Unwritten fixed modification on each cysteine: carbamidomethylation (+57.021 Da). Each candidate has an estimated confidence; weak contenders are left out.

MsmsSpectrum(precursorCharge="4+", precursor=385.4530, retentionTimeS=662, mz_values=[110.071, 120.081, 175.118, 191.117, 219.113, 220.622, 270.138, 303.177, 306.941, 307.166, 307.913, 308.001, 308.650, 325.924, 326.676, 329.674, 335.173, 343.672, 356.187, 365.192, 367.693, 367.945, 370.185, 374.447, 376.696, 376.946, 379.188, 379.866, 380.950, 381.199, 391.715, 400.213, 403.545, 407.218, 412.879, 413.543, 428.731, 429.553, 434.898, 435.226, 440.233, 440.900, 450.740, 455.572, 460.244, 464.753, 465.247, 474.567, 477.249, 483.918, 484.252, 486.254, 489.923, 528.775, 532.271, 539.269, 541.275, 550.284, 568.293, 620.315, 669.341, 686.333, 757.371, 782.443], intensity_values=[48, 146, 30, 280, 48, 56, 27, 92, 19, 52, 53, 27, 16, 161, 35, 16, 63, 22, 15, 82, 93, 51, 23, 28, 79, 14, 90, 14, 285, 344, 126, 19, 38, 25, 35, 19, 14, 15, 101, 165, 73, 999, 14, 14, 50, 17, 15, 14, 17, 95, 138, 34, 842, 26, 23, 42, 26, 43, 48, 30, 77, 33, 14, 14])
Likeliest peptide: AFTRGSHLTQHQR, secure, 99%
Chemical formula: C65H103N25O19 | Backbone bonds with an ion: 11 of 12 | Observed mass: 1537.783 Da | Order not fixed by the main ion series: G5-S6
Peak labels: 175.118 is y1 +R | 303.177 is y2 +Q | 440.233 is y3 +H | 220.622 is y3^2 | 568.293 is y4 +Q | 669.341 is y5 +T | 335.173 is y5^2 | 391.715 is y6^2 +L | 460.244 is y7^2 +H | 307.166 is y7^3 | 532.271 is y9^2 +GS | 407.218 is y10^3 +R | 440.900 is y11^3 +T | 489.923 is y12^3 +F | 367.693 is y12^4 | 219.113 is b2 +AF | 620.315 is b6 | 757.371 is b7 +H | 379.188 is b7^2 | 486.254 is b9^2 +LT | 550.284 is b10^2 +Q | 412.879 is b11^3 +H | 370.185 is b7-H2O^2 | 477.249 is b9-H2O^2 | 541.275 is b10-H2O^2 | 191.117 is a2 | 380.950 is prec-H2O^4 | 381.199 is prec-NH3^4 | 110.071 is immonium H | 120.081 is immonium F | 367.945 is y12^4 13C

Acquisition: The sample: run type: standard. Fragmentation | HCD. The sample consists of synthetic peptides.